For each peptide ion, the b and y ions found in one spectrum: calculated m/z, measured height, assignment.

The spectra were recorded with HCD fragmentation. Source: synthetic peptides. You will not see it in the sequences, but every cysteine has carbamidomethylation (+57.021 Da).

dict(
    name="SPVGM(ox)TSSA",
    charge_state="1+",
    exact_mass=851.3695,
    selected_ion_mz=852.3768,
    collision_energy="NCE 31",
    peaks=[(185.09, 519, "b(2)"), (284.16, 300, "b(3)"), (341.18, 999, "b(4)"), (365.17, 260, "y(4)"), (488.22, 859, "b(5)"), (569.22, 270, "y(6)"), (589.27, 639, "b(6)"), (676.30, 350, "b(7)"), (765.34, 350, "y(8)")]
)

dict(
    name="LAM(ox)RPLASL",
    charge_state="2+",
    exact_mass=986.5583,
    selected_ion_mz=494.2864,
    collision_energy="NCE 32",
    peaks=[(132.10, 659, "y(1)"), (185.13, 310, "b(2)"), (219.13, 999, "y(2)"), (244.64, 50, "b(4) 2+"), (290.17, 40, "y(3)"), (293.16, 90, "b(5) 2+"), (332.16, 20, "b(3)"), (349.70, 150, "b(6) 2+"), (385.22, 170, "b(7) 2+"), (428.74, 130, "b(8) 2+"), (437.74, 60, "y(8) 2+"), (488.26, 190, "b(4)"), (500.31, 80, "y(5)"), (585.32, 200, "b(5)"), (698.40, 350, "b(6)"), (769.44, 819, "b(7)"), (803.44, 609, "y(7)"), (856.47, 500, "b(8)"), (874.48, 609, "y(8)")]
)

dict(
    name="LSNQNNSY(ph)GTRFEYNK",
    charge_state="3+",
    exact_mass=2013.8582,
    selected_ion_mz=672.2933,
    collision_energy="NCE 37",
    peaks=[(147.11, 729, "y(1)"), (201.12, 500, "b(2)"), (261.16, 999, "y(2)"), (315.17, 110, "b(3)"), (424.22, 609, "y(3)"), (443.22, 110, "b(4)"), (507.75, 420, "y(8) 2+"), (553.26, 220, "y(4)"), (629.27, 320, "y(9) 2+"), (672.78, 480, "y(10) 2+"), (700.33, 190, "y(5)"), (729.81, 549, "y(11) 2+"), (786.83, 450, "y(12) 2+"), (856.43, 110, "y(6)"), (907.88, 110, "y(14) 2+"), (951.39, 120, "y(15) 2+"), (957.48, 120, "y(7)"), (1014.50, 639, "y(8)"), (1257.53, 300, "y(9)"), (1344.56, 240, "y(10)"), (1458.60, 110, "y(11)"), (1572.65, 120, "y(12)")]
)

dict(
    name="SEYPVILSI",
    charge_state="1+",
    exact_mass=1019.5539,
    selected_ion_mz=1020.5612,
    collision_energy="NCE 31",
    peaks=[(217.08, 500, "b(2)"), (219.13, 280, "y(2)"), (380.15, 999, "b(3)"), (477.20, 949, "b(4)"), (576.27, 889, "b(5)"), (641.42, 450, "y(6)"), (689.35, 829, "b(6)"), (802.43, 200, "b(7)")]
)